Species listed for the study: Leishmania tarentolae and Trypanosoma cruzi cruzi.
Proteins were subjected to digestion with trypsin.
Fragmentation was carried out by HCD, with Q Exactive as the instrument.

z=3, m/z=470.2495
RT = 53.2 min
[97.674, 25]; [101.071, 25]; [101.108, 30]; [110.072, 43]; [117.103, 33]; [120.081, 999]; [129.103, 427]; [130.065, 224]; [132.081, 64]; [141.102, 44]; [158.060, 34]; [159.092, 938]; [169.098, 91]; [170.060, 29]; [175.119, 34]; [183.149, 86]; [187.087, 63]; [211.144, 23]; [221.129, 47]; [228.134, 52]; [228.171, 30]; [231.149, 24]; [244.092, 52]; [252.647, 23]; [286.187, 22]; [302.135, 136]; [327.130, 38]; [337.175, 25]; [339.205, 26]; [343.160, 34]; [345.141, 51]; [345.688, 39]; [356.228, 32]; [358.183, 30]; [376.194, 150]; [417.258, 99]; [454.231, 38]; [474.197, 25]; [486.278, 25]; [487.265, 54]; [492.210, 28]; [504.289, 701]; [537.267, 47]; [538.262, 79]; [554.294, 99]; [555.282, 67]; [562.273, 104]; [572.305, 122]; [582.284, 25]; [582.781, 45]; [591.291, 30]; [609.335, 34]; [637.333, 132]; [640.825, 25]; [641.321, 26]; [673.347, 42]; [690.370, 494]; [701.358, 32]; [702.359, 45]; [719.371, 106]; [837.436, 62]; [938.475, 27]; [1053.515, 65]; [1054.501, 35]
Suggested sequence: KVQDTFWSNRK - 99%
Mods: none; Chemical formula: C63H97N19O18; Precursor mass error: +0.5 ppm; Explained intensity: 76%; Cleavages seen: 8 of 10; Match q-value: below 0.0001; Organism: Leishmania tarentolae; Measured neutral mass: 1407.727 Da; Order taken from the database: N9-K11
Fragment ions: 101.071 [immonium Q] | 101.108 [a1] | 120.081 [immonium F] | 129.103 [y1-H2O] | 159.092 [immonium W] | 211.144 [b2-NH3] | 228.134 [internal-VQ] | 228.171 [b2] | 244.092 [internal-QD] | 252.647 [y4²⁺] | 286.187 [y2-NH3] | 327.130 [internal-QDT-H2O] | 337.175 [y5-NH3²⁺] | 339.205 [b3-NH3] | 343.160 [internal-VQD] | 345.141 [internal-QDT] | 345.688 [y5²⁺] | 356.228 [b3] | 358.183 [internal-SNR] | 417.258 [y3] | 454.231 [b4-NH3] | 486.278 [y4-H2O] | 487.265 [y4-NH3] | 492.210 [internal-QDTF] | 504.289 [y4] | 554.294 [b5-H2O] | 555.282 [b5-NH3] | 572.305 [b5] | 582.284 [y9-H2O²⁺] | 582.781 [y9-NH3²⁺] | 591.291 [y9²⁺] | 640.825 [y10²⁺] | 641.321 [y10²⁺ isotope] | 673.347 [y5-NH3] | 690.370 [y5] | 701.358 [b6-H2O] | 719.371 [b6] | 837.436 [y6] | 938.475 [y7] | 1053.515 [y8]